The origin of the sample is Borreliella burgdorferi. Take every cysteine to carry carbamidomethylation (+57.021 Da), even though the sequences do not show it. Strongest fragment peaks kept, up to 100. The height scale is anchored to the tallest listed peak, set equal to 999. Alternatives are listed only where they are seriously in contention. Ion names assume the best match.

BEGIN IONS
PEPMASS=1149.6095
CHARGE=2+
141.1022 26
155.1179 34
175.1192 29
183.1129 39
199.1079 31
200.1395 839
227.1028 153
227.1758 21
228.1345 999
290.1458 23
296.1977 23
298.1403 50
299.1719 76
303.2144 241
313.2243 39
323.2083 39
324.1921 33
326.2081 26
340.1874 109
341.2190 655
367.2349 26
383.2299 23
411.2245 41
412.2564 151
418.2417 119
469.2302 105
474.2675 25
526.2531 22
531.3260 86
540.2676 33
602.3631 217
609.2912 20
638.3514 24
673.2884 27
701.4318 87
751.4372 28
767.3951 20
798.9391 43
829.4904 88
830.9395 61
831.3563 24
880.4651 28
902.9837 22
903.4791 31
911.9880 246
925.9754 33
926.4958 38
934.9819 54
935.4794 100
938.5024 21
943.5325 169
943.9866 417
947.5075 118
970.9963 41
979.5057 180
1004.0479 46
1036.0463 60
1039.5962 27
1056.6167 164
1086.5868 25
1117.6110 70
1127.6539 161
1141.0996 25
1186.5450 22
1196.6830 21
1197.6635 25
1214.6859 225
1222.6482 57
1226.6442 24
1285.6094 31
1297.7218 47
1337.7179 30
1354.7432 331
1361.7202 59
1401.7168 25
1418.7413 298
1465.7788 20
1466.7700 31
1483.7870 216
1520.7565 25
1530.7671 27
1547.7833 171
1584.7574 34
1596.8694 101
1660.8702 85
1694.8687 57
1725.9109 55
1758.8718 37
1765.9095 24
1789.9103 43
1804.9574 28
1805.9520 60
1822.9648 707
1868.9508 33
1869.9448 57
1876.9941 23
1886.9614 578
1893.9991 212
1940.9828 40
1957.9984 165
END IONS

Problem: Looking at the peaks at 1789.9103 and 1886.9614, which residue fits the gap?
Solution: The separation is 97.0511, consistent with proline (P) at residue mass 97.0528.

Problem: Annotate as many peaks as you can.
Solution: 303.2144 y(2) +RK; 418.2417 y(3) +D; 531.3260 y(4) +I; 602.3631 y(5) +A; 701.4318 y(6) +V; 829.4904 y(7) +Q; 943.5325 y(8) +N; 1056.6167 y(9) +L; 1127.6539 y(10) +A; 1214.6859 y(11) +S; 1361.7202 y(12) +M(ox); 1418.7413 y(13) +G; 1547.7833 y(14) +E; 1660.8702 y(15) +L; 830.9395 y(15)++; 1789.9103 y(16) +E; 1886.9614 y(17) +P; 943.9866 y(17)++; 1957.9984 y(18) +A; 979.5057 y(18)++; 1036.0463 y(19)++ +I; 228.1345 b(2) +NI; 341.2190 b(3) +I; 412.2564 b(4) +A; 638.3514 b(6) +PE; 751.4372 b(7) +L; 1039.5962 y(9)-NH3; 1196.6830 y(11)-H2O; 1197.6635 y(11)-NH3; 1297.7218 y(12)-CH4SO; 1354.7432 y(13)-CH4SO; 1401.7168 y(13)-NH3; 1483.7870 y(14)-CH4SO; 1530.7671 y(14)-NH3; 1596.8694 y(15)-CH4SO; 798.9391 y(15)-CH4SO++; 1725.9109 y(16)-CH4SO; 1822.9648 y(17)-CH4SO; 1868.9508 y(17)-H2O; 1869.9448 y(17)-NH3; 911.9880 y(17)-CH4SO++; 934.9819 y(17)-H2O++; 935.4794 y(17)-NH3++; 1893.9991 y(18)-CH4SO; 1940.9828 y(18)-NH3; 947.5075 y(18)-CH4SO++; 970.9963 y(18)-NH3++; 1004.0479 y(19)-CH4SO++; 323.2083 b(3)-H2O; 324.1921 b(3)-NH3; 200.1395 a(2); 313.2243 a(3); 1117.6110 precursor-CH4SO++; 1141.0996 precursor-NH3++; 199.1079 internal PE-CO; 227.1028 internal PE; 227.1758 internal II; 298.1403 internal APE; 299.1719 internal ALN; 340.1874 internal PEL; 411.2245 internal IAPE; 469.2302 internal PELE; 526.2531 internal PELEG; 673.2884 internal PELEGM(ox)

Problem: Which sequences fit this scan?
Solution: NIIAPELEGM(ox)SALNQVAIDRK
Certainty: 0.99